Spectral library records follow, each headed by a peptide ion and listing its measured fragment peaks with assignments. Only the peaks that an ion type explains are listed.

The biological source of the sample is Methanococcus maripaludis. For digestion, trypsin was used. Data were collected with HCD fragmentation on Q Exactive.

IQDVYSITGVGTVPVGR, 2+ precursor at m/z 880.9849
1) 136.076 -- 16 "imm Y"
2) 175.120 -- 15 "y1"
3) 225.124 -- 10 "b2-NH3"
4) 232.141 -- 17 "y2"
5) 242.150 -- 38 "b2"
6) 244.094 -- 27 "internal QD"
7) 340.151 -- 6 "b3-NH3"
8) 343.162 -- 21 "internal QDV"
9) 357.178 -- 75 "b3"
10) 378.167 -- 6 "internal DVY"
11) 411.236 -- 10 "y4-NH3"
12) 428.263 -- 77 "y4"
13) 456.247 -- 15 "b4"
14) 506.226 -- 8 "internal QDVY"
15) 527.331 -- 11 "y5"
16) 628.380 -- 9 "y6"
17) 685.401 -- 58 "y7"
18) 688.331 -- 6 "b6-H2O"
19) 784.469 -- 13 "y8"
20) 841.492 -- 56 "y9"
21) 942.539 -- 100 "y10"
22) 1055.623 -- 33 "y11"
23) 1142.656 -- 74 "y12"
24) 1305.720 -- 77 "y13"
25) 1404.788 -- 13 "y14"
26) 1519.815 -- 37 "y15"
Reliability: confident

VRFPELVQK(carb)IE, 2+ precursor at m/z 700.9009
1) 101.072 -- 16 "imm Q"
2) 148.061 -- 37 "y1"
3) 228.135 -- 12 "internal VQ"
4) 239.151 -- 23 "b2-NH3"
5) 256.177 -- 15 "b2"
6) 257.197 -- 9 "internal K(carb)I-CO"
7) 261.145 -- 56 "y2"
8) 285.193 -- 7 "internal K(carb)I"
9) 300.167 -- 15 "internal QK(carb)"
10) 371.717 -- 13 "b6²⁺"
11) 399.236 -- 7 "internal VQK(carb)"
12) 403.246 -- 9 "b3"
13) 421.251 -- 25 "b7²⁺"
14) 485.281 -- 22 "b8²⁺"
15) 542.295 -- 7 "y4-H2O"
16) 562.318 -- 59 "b9-NH3²⁺"
17) 570.832 -- 22 "b9²⁺"
18) 629.342 -- 40 "b5"
19) 714.433 -- 9 "a6"
20) 742.426 -- 77 "b6"
21) 813.500 -- 37 "a7"
22) 841.495 -- 100 "b7"
23) 941.559 -- 18 "a8"
24) 969.554 -- 83 "b8"
25) 1112.661 -- 9 "a9"
26) 1123.629 -- 43 "b9-NH3"
27) 1140.655 -- 46 "b9"
Reliability: fairly confident

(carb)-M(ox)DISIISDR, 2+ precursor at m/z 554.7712
1) 86.097 -- 100 "imm L/I"
2) 158.093 -- 15 "y1-NH3"
3) 175.119 -- 70 "y1"
4) 191.049 -- 23 "b1"
5) 306.076 -- 19 "b2"
6) 377.179 -- 13 "y3"
7) 490.263 -- 19 "y4"
8) 603.348 -- 13 "y5"
9) 690.379 -- 57 "y6"
10) 918.490 -- 15 "y8"
Reliability: fairly confident